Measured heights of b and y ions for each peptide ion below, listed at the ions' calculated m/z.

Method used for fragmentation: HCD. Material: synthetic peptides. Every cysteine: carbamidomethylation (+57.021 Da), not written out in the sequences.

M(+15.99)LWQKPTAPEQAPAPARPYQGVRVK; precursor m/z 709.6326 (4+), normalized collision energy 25
261.127	7	b(2)
424.251	1	y(11)^3+
447.206	6	b(3)
480.281	15	y(13)^3+
486.752	2	b(8)^2+
503.960	2	y(14)^3+
535.279	1	b(9)^2+
575.265	1	b(4)
622.011	19	y(17)^3+
635.873	8	y(11)^2+
663.829	9	b(11)^2+
671.391	2	y(12)^2+
699.348	20	b(12)^2+
703.360	3	b(5)
719.917	100	y(13)^2+
754.422	2	y(21)^3+
755.436	18	y(14)^2+
819.465	10	y(15)^2+
859.135	10	y(23)^3+
883.987	2	y(16)^2+
901.460	2	b(7)
932.513	6	y(17)^2+
972.497	13	b(8)
1067.082	3	y(20)^2+

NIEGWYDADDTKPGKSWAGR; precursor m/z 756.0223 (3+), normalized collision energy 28
175.119	4	y(1)
228.134	36	b(2)
357.177	13	b(3)
414.198	7	b(4)
429.733	16	y(8)^2+
489.257	3	y(4)
493.780	5	y(9)^2+
544.304	13	y(10)^2+
576.289	9	y(5)
600.278	7	b(5)
601.817	7	y(11)^2+
659.331	9	y(12)^2+
694.849	27	y(13)^2+
752.363	50	y(14)^2+
761.405	4	y(7)
833.895	100	y(15)^2+
858.458	47	y(8)
878.368	4	b(7)
889.405	4	b(16)^2+
926.934	32	y(16)^2+
955.445	76	y(17)^2+
1019.966	58	y(18)^2+
1087.601	6	y(10)

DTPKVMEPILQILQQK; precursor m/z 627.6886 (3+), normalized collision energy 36
147.113	11	y(1)
217.082	27	b(2)
275.171	28	y(2)
315.203	1	y(5)^2+
401.194	5	b(7)^2+
403.230	28	y(3)
442.230	6	b(4)
449.721	12	b(8)^2+
516.314	75	y(4)
540.842	2	y(9)^2+
541.298	21	b(5)
629.398	63	y(5)
672.339	12	b(6)
683.376	13	b(12)^2+
757.457	44	y(6)
801.381	100	b(7)
870.541	66	y(7)
898.434	7	b(8)
1011.518	40	b(9)
1080.678	6	y(9)
1124.602	5	b(10)
1252.661	2	b(11)

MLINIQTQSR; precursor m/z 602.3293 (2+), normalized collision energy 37
175.119	12	y(1)
245.132	60	b(2)
262.151	7	y(2)
358.216	5	b(3)
366.704	1	y(6)^2+
390.210	7	y(3)
472.259	5	b(4)
491.257	27	y(4)
619.316	55	y(5)
732.400	40	y(6)
846.443	100	y(7)
942.508	7	b(8)
959.527	60	y(8)
1072.611	8	y(9)